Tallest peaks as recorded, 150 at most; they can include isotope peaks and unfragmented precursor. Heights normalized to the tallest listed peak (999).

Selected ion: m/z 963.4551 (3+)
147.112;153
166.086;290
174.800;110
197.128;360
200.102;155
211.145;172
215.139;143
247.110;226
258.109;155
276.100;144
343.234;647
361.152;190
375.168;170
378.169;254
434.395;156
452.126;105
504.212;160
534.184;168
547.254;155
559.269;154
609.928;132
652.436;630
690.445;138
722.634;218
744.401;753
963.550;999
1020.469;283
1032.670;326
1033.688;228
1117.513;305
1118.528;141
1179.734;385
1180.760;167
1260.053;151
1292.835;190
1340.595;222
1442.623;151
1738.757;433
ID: VDYILSVM[Oxidation]NVPDFDFPPEFYEHAK, probability 60%
Measured neutral mass: 2887.343 Da
Peak identities:
mz,ion
147.112,y1
378.169,b3
559.269,y9^2
1020.469,y8
1117.513,y9
1738.757,y14

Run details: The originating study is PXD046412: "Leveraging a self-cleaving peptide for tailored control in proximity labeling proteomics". Origin (species): Homo sapiens. Sample conditions: material: cells; extract: streptavidin pull-down of biotinylated proteins. The proteins had been digested by trypsin. Spectra were acquired on Q Exactive HF. Charge deconvolution was applied to those fragments whose charge was readable.